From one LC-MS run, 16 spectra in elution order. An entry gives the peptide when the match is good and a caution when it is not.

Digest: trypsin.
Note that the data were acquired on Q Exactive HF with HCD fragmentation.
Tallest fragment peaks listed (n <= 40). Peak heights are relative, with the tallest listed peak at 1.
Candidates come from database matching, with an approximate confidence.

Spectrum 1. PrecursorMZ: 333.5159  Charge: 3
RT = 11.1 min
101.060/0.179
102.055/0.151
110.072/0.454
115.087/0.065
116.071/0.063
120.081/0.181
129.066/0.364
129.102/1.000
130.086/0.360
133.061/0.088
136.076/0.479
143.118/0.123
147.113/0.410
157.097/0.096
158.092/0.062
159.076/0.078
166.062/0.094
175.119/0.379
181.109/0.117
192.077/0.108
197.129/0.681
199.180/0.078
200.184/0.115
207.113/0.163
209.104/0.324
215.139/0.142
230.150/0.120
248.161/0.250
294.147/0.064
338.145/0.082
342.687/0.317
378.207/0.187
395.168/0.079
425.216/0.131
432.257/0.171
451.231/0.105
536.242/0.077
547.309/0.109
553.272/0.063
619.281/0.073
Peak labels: 147.11 -> y1 | 248.16 -> y2 | 547.31 -> y5 | 342.69 -> y6++ | 378.21 -> y7++ | 451.23 -> b4 | 129.10 -> y1-H2O | 130.09 -> y1-NH3 | 230.15 -> y2-H2O | 116.07 -> y2-NH3++ | 619.28 -> b6-H2O | 102.06 -> a1 | 215.14 -> a2 | 338.15 -> int. AHE | 395.17 -> int. AHEG | 110.07 -> immonium H
Assignment: EIAHEGITK picked at isotope +1 99%
PTMs: none | Calculated monoisotopic mass: 996.5240 Da | Matched intensity: 48% | Cleavages seen: 5 of 8 | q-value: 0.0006 | Measured neutral mass: 997.526 Da (M+1 peak)

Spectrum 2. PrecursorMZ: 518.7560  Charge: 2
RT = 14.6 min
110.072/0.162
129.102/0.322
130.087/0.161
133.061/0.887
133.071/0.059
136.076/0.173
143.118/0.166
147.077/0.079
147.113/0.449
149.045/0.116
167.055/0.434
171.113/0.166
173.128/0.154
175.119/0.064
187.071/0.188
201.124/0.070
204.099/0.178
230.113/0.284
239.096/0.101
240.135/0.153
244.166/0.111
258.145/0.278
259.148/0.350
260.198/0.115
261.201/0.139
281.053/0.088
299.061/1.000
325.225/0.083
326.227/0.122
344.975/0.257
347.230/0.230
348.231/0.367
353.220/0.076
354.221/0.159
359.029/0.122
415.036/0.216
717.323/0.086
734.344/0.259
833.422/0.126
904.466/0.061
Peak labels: 133.06 -> y1 | 204.10 -> y2 | 734.34 -> b7 | 833.42 -> b8 | 904.47 -> b9 | 187.07 -> y2-NH3 | 259.15 -> b2-NH3 | 717.32 -> b7-NH3
Assignment: KFTADGNVAN 70%
Measured neutral mass: 1035.497 Da

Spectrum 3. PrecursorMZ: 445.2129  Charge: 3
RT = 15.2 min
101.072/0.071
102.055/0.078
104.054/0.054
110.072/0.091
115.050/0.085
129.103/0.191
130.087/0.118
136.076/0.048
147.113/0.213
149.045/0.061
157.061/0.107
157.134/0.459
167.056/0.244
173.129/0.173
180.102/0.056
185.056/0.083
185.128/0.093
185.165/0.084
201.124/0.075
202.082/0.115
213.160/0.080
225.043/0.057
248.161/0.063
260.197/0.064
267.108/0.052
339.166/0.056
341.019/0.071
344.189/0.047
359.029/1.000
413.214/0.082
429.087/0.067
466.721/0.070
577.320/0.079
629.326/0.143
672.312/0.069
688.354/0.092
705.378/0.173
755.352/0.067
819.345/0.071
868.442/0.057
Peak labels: 147.11 -> y1 | 413.21 -> y3 | 672.31 -> y5 | 819.35 -> y6 | 466.72 -> y7++ | 202.08 -> b2 | 129.10 -> y1-H2O | 130.09 -> y1-NH3 | 755.35 -> y6-CH4SO | 185.06 -> b2-NH3 | 101.07 -> immonium Q | 102.06 -> immonium E | 104.05 -> immonium M | 110.07 -> immonium H
Assignment: SNTVIM[+15.9949]MQHEK 95%
PTMs: oxidation on M6 | Calculated monoisotopic mass: 1332.6166 Da | Matched intensity: 28% | Cleavages seen: 6 of 10 | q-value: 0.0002 | Measured neutral mass: 1332.617 Da | Specificity: one end was not made by the enzyme

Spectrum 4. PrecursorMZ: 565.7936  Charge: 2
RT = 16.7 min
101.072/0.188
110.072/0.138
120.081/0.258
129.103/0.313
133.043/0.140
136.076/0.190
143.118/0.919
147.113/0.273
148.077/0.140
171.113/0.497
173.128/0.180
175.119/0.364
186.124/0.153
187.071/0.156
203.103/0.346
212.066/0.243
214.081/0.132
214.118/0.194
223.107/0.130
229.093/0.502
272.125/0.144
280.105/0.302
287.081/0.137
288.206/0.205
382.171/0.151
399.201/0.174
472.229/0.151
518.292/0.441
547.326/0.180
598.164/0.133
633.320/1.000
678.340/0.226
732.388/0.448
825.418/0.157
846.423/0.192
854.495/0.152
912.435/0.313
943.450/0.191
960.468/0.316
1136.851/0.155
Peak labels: 175.12 -> y1 | 288.21 -> y2 | 518.29 -> y4 | 633.32 -> y5 | 732.39 -> y6 | 846.42 -> y7 | 960.47 -> y8 | 171.11 -> b2 | 399.20 -> b4 | 943.45 -> y8-NH3 | 472.23 -> y8-NH3++ | 382.17 -> b4-NH3 | 143.12 -> a2 | 186.12 -> int. VN-CO | 214.12 -> int. VN | 229.09 -> int. NN
Assignment: AVNNVN[+0.9840]TEIR 99%
PTMs: deamidation on N6 | Calculated monoisotopic mass: 1129.5728 Da | Matched intensity: 56% | Cleavages seen: 7 of 9 | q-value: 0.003 | Measured neutral mass: 1129.573 Da

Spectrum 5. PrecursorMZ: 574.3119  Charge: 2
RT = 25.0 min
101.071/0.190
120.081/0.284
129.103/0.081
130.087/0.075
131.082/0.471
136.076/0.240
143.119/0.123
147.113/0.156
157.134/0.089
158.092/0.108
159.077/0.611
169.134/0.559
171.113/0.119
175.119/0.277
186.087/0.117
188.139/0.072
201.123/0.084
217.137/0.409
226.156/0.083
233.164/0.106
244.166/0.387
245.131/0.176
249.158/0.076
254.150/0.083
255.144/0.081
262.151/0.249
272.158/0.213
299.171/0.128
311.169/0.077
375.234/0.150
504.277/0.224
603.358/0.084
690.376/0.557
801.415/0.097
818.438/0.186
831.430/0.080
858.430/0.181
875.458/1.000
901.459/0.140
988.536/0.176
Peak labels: 175.12 -> y1 | 262.15 -> y2 | 375.23 -> y3 | 504.28 -> y4 | 690.38 -> y6 | 818.44 -> y7 | 875.46 -> y8 | 988.54 -> y9 | 159.08 -> b2 | 272.16 -> b3 | 158.09 -> y1-NH3 | 801.42 -> y7-NH3 | 858.43 -> y8-NH3 | 254.15 -> b3-H2O | 311.17 -> b4-H2O | 131.08 -> a2 | 244.17 -> a3 | 143.12 -> int. LG-CO | 171.11 -> int. LG | 186.09 -> int. GQ | 201.12 -> int. IS | 299.17 -> int. LGQ | 101.07 -> immonium Q
Assignment: SALGQSVEISR picked at isotope +1 99%
PTMs: none | Calculated monoisotopic mass: 1145.6041 Da | Matched intensity: 68% | Cleavages seen: 8 of 10 | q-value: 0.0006 | Measured neutral mass: 1146.609 Da (M+1 peak)

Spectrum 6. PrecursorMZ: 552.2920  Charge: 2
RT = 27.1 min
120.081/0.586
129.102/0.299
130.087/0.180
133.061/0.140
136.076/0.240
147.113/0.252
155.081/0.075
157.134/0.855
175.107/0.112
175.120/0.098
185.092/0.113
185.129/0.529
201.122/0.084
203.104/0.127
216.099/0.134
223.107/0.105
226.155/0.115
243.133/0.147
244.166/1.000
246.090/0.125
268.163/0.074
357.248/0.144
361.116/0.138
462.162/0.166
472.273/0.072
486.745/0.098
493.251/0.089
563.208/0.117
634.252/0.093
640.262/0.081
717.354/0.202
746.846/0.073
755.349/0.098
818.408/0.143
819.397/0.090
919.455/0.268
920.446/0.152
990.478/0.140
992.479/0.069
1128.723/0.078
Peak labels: 147.11 -> y1 | 244.17 -> y2 | 357.25 -> y3 | 472.27 -> y4 | 717.35 -> y6 | 818.41 -> y7 | 919.46 -> y8 | 185.13 -> b2 | 129.10 -> y1-H2O | 130.09 -> y1-NH3 | 226.16 -> y2-H2O | 486.75 -> y9-H2O++ | 268.16 -> b3-H2O | 157.13 -> a2 | 175.11 -> int. TT-CO | 185.09 -> int. TT-H2O | 203.10 -> int. TT | 216.10 -> int. TN | 246.09 -> int. NM | 361.12 -> int. NMD | 462.16 -> int. TNMD
Assignment: LATTNMDIPK 99%
PTMs: none | Calculated monoisotopic mass: 1102.5692 Da | Matched intensity: 67% | Cleavages seen: 7 of 9 | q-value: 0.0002 | Measured neutral mass: 1102.569 Da | Specificity: one end was not made by the enzyme

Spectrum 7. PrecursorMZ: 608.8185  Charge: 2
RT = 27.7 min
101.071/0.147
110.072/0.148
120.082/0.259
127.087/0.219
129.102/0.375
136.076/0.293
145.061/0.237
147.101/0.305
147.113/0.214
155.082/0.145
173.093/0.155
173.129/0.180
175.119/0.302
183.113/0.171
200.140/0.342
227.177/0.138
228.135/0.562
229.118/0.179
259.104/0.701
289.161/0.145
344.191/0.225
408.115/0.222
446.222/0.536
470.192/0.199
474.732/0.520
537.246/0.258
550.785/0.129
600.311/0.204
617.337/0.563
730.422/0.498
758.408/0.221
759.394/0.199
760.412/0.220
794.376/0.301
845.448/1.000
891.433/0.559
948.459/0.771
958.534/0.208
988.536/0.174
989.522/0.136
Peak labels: 175.12 -> y1 | 289.16 -> y2 | 617.34 -> y5 | 730.42 -> y6 | 845.45 -> y7 | 958.53 -> y8 | 145.06 -> b2 | 259.10 -> b3 | 470.19 -> b5-NH3 | 600.31 -> prec-NH3++
Assignment: SGNIDITNINR 99%
PTMs: none | Calculated monoisotopic mass: 1215.6208 Da | Matched intensity: 33% | Cleavages seen: 7 of 10 | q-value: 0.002 | Measured neutral mass: 1215.622 Da | Specificity: one end was not made by the enzyme

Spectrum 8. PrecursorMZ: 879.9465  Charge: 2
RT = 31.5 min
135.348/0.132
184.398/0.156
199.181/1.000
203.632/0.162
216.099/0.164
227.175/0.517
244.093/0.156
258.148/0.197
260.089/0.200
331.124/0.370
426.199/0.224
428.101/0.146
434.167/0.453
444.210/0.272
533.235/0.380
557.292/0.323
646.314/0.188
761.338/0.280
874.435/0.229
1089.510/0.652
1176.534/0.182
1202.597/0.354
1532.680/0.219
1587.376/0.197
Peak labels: 646.31 -> y5 | 761.34 -> y6 | 1089.51 -> y9 | 1202.60 -> y10 | 227.18 -> b2 | 557.29 -> b6 | 258.15 -> y2-NH3 | 199.18 -> a2 | 216.10 -> int. TN | 244.09 -> int. EN | 260.09 -> int. SDG | 331.12 -> int. SDGA | 444.21 -> int. TNID
Assignment: LISDGAITNIDENQQK 90%
PTMs: none | Calculated monoisotopic mass: 1757.8796 Da | Matched intensity: 65% | Cleavages seen: 5 of 15 | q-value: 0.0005 | Measured neutral mass: 1757.878 Da | Specificity: one end was not made by the enzyme

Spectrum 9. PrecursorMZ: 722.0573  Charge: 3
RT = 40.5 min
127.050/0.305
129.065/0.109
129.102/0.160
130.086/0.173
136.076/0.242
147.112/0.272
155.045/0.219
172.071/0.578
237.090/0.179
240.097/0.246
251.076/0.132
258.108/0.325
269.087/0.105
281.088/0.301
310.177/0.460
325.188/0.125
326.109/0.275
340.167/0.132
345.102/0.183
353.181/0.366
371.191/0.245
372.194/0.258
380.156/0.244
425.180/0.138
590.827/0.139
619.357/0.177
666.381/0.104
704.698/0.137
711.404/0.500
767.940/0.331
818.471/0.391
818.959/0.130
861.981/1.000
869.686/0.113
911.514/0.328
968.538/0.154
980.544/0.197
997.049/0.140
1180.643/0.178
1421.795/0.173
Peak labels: 147.11 -> y1 | 310.18 -> y2 | 666.38 -> y6 | 980.54 -> y9 | 1180.64 -> y11 | 590.83 -> y11++ | 1421.80 -> y14 | 711.40 -> y14++ | 767.94 -> y15++ | 818.47 -> y16++ | 861.98 -> y17++ | 911.51 -> y18++ | 968.54 -> y19++ | 997.05 -> y20++ | 172.07 -> b2 | 129.10 -> y1-H2O | 130.09 -> y1-NH3 | 155.05 -> b2-NH3 | 326.11 -> b4-NH3 | 425.18 -> b5-NH3 | 129.07 -> int. GA | 136.08 -> immonium Y
Assignment: GNGNVSTIGAITVGKD[+14.0157]SIGVYK 65%; else GNGNVSTIGAITVGK[+14.0157]DSIGVYK 25%
The doubt is over which residue is modified.
Measured neutral mass: 2163.150 Da

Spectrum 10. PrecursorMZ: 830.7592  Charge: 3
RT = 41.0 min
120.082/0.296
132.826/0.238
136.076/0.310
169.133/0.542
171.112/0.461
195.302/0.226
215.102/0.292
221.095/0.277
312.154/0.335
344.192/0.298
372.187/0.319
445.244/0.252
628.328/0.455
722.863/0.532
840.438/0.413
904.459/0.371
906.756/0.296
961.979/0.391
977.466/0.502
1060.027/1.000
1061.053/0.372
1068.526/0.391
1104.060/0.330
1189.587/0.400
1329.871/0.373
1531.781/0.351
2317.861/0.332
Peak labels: 628.33 -> y6 | 1068.53 -> y10 | 1531.78 -> y14 | 904.46 -> y16++ | 961.98 -> y17++ | 1060.03 -> y19++ | 171.11 -> b2 | 372.19 -> b4 | 344.19 -> a4 | 312.15 -> int. PVD | 136.08 -> immonium Y
Assignment: IGNSPVDYIIVNHVEPDHSGSIK 90%
PTMs: none | Calculated monoisotopic mass: 2489.2551 Da | Matched intensity: 45% | Cleavages seen: 7 of 22 | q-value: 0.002 | Measured neutral mass: 2489.256 Da | Specificity: one end was not made by the enzyme

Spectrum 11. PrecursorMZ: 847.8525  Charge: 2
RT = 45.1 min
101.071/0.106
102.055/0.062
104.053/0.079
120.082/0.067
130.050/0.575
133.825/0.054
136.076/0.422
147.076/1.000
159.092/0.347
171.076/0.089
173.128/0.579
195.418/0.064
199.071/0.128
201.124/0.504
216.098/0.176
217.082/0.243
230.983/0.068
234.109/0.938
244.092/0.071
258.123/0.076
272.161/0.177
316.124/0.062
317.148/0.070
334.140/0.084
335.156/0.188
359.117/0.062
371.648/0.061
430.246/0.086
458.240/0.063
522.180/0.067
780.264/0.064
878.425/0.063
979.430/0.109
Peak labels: 147.08 -> y1 | 234.11 -> y2 | 335.16 -> y3 | 201.12 -> b2 | 272.16 -> b3 | 458.24 -> b4 | 130.05 -> y1-NH3 | 216.10 -> y2-H2O | 217.08 -> y2-NH3 | 317.15 -> y3-H2O | 173.13 -> a2 | 430.25 -> a4 | 244.09 -> int. NE | 258.12 -> int. AW | 522.18 -> int. YDNE | 101.07 -> immonium Q | 102.06 -> immonium E | 104.05 -> immonium M | 136.08 -> immonium Y | 159.09 -> immonium W
Assignment: TVAWYDNEMSYTSQ 99%
PTMs: none | Calculated monoisotopic mass: 1693.6930 Da | Matched intensity: 86% | Cleavages seen: 6 of 13 | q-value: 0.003 | Measured neutral mass: 1693.690 Da | Specificity: one end was not made by the enzyme

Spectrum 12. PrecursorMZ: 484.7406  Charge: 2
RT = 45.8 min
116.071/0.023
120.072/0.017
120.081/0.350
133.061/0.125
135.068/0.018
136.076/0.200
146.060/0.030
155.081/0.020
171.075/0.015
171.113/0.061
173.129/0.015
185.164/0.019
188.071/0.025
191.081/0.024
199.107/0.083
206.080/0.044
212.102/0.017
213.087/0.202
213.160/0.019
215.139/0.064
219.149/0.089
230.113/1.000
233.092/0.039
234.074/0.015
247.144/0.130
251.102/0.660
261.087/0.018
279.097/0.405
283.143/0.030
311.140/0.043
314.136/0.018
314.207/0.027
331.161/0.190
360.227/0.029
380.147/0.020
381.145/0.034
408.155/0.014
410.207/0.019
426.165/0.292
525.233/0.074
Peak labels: 133.06 -> y1 | 230.11 -> y2 | 331.16 -> y3 | 279.10 -> b2 | 426.17 -> b3 | 525.23 -> b4 | 212.10 -> y2-H2O | 213.09 -> y2-NH3 | 314.14 -> y3-NH3 | 261.09 -> b2-H2O | 408.16 -> b3-H2O | 251.10 -> a2 | 171.11 -> int. TP-CO | 185.16 -> int. VI-CO | 199.11 -> int. TP | 213.16 -> int. VI | 215.14 -> int. IT | 219.15 -> int. FV-CO | 247.14 -> int. FV | 283.14 -> int. YF-CO | 311.14 -> int. YF | 314.21 -> int. VIT | 360.23 -> int. FVI | 410.21 -> int. YFV | 120.08 -> immonium F | 136.08 -> immonium Y
Assignment: DYFVITPN 99%
PTMs: none | Calculated monoisotopic mass: 967.4651 Da | Matched intensity: 93% | Cleavages seen: 6 of 7 | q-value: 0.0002 | Measured neutral mass: 967.467 Da | Specificity: one end was not made by the enzyme

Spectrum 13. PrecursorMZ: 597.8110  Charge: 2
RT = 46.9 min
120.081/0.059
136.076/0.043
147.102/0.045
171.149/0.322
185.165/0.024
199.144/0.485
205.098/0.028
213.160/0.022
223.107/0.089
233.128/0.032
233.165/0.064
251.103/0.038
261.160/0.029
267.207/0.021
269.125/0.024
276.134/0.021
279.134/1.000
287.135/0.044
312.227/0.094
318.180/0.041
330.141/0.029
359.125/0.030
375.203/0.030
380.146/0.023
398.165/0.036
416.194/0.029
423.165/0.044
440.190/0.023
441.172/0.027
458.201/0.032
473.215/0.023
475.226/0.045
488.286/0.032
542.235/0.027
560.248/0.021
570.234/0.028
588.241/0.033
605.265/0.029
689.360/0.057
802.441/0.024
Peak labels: 279.13 -> y2 | 199.14 -> b2 | 312.23 -> b3 | 802.44 -> b9 | 171.15 -> a2 | 185.17 -> int. VI-CO | 205.10 -> int. FG | 213.16 -> int. VI | 233.17 -> int. IF-CO | 261.16 -> int. IF | 269.13 -> int. GNP | 276.13 -> int. FGA | 287.14 -> int. GAGT | 318.18 -> int. IFG | 330.14 -> int. GTGN | 120.08 -> immonium F | 136.08 -> immonium Y
Assignment: VVIFGAGTGNPY 40%
Measured neutral mass: 1193.607 Da

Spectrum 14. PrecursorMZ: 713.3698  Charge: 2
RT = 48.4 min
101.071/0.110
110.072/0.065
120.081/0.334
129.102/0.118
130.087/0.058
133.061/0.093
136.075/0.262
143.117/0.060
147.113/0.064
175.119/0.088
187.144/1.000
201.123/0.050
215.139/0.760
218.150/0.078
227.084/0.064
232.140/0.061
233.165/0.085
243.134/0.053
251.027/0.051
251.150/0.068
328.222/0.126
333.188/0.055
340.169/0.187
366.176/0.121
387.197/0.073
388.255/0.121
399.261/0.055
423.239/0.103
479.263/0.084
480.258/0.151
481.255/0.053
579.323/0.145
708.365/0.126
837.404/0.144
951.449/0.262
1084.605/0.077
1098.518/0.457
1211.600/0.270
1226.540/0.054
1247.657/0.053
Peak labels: 175.12 -> y1 | 232.14 -> y2 | 333.19 -> y3 | 480.26 -> y4 | 579.32 -> y5 | 708.37 -> y6 | 837.40 -> y7 | 951.45 -> y8 | 1098.52 -> y9 | 1211.60 -> y10 | 215.14 -> b2 | 328.22 -> b3 | 187.14 -> a2 | 120.08 -> immonium F
Assignment: TIIFNEEVFTGR 99%
PTMs: none | Calculated monoisotopic mass: 1424.7300 Da | Matched intensity: 64% | Cleavages seen: 10 of 11 | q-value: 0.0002 | Measured neutral mass: 1424.725 Da

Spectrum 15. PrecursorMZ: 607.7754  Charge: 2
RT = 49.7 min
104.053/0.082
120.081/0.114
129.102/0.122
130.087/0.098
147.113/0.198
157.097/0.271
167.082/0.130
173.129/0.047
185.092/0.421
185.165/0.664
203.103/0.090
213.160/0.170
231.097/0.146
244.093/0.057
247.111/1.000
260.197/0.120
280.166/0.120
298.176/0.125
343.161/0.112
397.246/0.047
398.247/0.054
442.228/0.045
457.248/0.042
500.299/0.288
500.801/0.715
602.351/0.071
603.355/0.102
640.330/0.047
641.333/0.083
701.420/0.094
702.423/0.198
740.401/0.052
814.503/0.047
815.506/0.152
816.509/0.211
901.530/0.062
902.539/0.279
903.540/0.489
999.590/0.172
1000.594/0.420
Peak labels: 247.11 -> y2 | 231.10 -> b2 | 203.10 -> a2 | 104.05 -> immonium M | 120.08 -> immonium F
Assignment: TELTSGTFMPM 45%
Measured neutral mass: 1213.536 Da

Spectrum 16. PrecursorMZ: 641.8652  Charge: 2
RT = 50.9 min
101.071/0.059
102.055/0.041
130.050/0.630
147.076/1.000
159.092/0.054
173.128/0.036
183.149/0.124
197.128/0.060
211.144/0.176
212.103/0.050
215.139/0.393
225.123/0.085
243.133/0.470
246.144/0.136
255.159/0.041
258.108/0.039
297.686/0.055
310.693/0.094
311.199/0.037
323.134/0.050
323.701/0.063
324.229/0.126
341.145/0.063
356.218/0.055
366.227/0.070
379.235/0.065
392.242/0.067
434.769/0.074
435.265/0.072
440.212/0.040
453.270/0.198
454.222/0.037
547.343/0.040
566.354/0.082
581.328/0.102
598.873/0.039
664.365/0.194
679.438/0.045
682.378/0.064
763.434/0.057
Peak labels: 147.08 -> y1 | 246.14 -> y2 | 243.13 -> b2 | 356.22 -> b3 | 453.27 -> b4 | 566.35 -> b5 | 679.44 -> b6 | 130.05 -> y1-NH3 | 225.12 -> b2-H2O | 102.06 -> a1 | 215.14 -> a2 | 183.15 -> int. LP-CO | 211.14 -> int. LP | 258.11 -> int. EQ | 324.23 -> int. LLP | 581.33 -> int. PLLEQ | 682.38 -> int. PLLEQT | 101.07 -> immonium Q
Assignment: ELLPLLEQTVQ 99%
PTMs: none | Calculated monoisotopic mass: 1281.7180 Da | Matched intensity: 74% | Cleavages seen: 7 of 10 | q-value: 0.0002 | Measured neutral mass: 1281.716 Da | Specificity: one end was not made by the enzyme